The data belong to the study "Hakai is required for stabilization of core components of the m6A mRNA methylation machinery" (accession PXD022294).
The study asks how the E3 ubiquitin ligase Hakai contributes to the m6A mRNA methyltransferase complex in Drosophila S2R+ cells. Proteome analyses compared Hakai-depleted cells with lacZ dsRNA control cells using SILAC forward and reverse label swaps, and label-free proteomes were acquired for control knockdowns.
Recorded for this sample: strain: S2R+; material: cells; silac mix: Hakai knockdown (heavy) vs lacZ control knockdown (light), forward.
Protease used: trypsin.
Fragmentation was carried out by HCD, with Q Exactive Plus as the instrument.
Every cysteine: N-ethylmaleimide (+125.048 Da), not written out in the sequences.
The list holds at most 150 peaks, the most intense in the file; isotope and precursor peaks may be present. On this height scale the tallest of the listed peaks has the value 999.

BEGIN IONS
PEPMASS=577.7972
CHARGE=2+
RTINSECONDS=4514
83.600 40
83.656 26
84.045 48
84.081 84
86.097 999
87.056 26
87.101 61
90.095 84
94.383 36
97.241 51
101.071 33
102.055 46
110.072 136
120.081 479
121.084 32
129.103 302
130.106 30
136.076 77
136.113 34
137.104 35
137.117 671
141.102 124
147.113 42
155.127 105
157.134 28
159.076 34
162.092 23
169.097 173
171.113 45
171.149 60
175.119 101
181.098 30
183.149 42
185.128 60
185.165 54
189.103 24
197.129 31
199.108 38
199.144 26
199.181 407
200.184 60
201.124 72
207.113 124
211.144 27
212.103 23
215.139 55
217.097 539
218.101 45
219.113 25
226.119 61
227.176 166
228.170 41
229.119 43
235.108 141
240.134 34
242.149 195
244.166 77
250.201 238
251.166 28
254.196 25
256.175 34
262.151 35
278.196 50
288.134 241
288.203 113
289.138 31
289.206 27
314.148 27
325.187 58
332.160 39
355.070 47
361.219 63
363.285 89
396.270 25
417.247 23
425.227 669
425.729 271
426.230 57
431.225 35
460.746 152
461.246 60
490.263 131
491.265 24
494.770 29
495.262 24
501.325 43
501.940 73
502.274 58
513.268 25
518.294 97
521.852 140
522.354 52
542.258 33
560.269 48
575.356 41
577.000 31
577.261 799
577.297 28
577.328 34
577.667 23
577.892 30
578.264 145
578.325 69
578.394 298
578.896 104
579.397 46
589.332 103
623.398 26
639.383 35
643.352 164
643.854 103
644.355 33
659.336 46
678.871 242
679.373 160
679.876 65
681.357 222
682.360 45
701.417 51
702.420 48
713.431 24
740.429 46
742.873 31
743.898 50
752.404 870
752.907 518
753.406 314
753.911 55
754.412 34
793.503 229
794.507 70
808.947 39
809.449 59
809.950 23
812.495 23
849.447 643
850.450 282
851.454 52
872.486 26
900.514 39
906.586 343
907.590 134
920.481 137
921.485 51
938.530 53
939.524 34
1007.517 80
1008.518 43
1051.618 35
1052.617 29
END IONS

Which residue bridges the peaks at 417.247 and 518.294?
Taking the difference yields 101.047, in agreement with threonine (T), residue mass 101.048.

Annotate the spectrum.
175.119 y1, 288.203 y2, 417.247 y3, 518.294 y4, 681.357 y5, 849.447 y7, 425.227 y7^2, 920.481 y8, 460.746 y8^2, 1007.517 y9, 235.108 b2, 217.097 b2-H2O, 288.134 b3-H2O, 207.113 a2, 141.102 internal AP-CO, 159.076 internal SA, 169.097 internal AP, 240.134 internal APA, 332.160 internal PAY, 84.045 Imm-E-H2O, 86.097 Imm-L/I, 102.055 Imm-E, 120.081 Imm-F, 136.076 Imm-Y, 87.101 Imm-L/I isotope, 121.084 Imm-F isotope, 218.101 b2-H2O isotope, 289.138 b3-H2O isotope, 289.206 y2 isotope, 425.729 y7^2 isotope, 426.230 y7^2 2nd isotope, 461.246 y8^2 isotope, 682.360 y5 isotope, 850.450 y7 isotope, 851.454 y7 2nd isotope, 921.485 y8 isotope, 1008.518 y9 isotope

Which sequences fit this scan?
- FSAPAYTEIR, probability 99%

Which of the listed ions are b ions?
b2.

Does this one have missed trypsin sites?
It has none.